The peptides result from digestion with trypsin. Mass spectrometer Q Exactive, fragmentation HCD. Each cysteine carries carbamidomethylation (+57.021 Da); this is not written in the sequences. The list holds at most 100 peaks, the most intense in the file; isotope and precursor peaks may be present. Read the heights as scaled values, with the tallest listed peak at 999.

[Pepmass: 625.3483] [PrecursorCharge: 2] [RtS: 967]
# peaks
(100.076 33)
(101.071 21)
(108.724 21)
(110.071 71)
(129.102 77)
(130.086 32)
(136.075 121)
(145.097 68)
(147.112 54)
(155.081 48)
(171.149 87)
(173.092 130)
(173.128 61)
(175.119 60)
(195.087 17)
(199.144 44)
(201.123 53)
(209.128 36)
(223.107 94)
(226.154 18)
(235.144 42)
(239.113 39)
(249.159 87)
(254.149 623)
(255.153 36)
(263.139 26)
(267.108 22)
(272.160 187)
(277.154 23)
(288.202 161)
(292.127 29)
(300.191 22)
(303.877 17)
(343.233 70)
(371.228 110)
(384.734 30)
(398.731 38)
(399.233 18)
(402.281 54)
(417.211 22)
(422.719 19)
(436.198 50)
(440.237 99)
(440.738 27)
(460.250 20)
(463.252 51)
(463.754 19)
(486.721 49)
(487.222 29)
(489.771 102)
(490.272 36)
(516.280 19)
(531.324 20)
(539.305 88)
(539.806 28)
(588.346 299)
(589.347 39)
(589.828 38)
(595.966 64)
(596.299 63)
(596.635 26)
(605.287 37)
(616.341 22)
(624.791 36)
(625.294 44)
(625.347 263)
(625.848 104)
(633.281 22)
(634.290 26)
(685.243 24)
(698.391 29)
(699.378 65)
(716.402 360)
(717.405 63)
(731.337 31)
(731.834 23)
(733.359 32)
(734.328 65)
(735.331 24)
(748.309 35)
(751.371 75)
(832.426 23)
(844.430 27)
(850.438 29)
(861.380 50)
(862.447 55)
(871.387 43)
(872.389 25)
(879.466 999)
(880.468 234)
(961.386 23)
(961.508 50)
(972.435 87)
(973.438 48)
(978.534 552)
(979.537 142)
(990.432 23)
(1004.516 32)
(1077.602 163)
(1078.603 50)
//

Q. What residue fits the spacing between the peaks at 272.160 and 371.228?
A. The spacing of 99.068 matches valine (V), whose residue mass is 99.068.

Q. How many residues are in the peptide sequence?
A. 11 residues in total.

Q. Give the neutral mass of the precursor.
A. 1248.682 Da, i.e. (m/z − 1.00728) × 2.

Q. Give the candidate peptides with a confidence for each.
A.
#1 ATVVYQGERVK	secure, 99%

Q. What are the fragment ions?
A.
147.11,y1
402.28,y3
531.32,y4
588.35,y5
716.40,y6
879.47,y7
440.24,y7(2+)
978.53,y8
489.77,y8(2+)
1077.60,y9
539.31,y9(2+)
589.83,y10(2+)
173.09,b2
272.16,b3
371.23,b4
1004.52,b9
129.10,y1-H2O
130.09,y1-NH3
698.39,y6-H2O
699.38,y6-NH3
862.45,y7-NH3
961.51,y8-NH3
155.08,b2-H2O
254.15,b3-H2O
516.28,b5-H2O
145.10,a2
343.23,a4
616.34,p-H2O(2+)
625.35,p(2+)
171.15,int. VV-CO
173.13,int. TV-CO
199.14,int. VV
201.12,int. TV
235.14,int. VY-CO
263.14,int. VY
292.13,int. YQ
300.19,int. TVV
463.25,int. TVVY
101.07,Imm-Q
136.08,Imm-Y
255.15,b3-H2O iso1
440.74,y7(2+) iso1
490.27,y8(2+) iso1
539.81,y9(2+) iso1
589.35,y5 iso1
625.85,p(2+) iso1
717.41,y6 iso1
880.47,y7 iso1
979.54,y8 iso1
1078.60,y9 iso1

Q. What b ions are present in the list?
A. b2, b3, b4 and b9.

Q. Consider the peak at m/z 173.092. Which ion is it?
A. Assignment for m/z 173.092: b2, i.e. the first 2 residues (AT), charge 1+.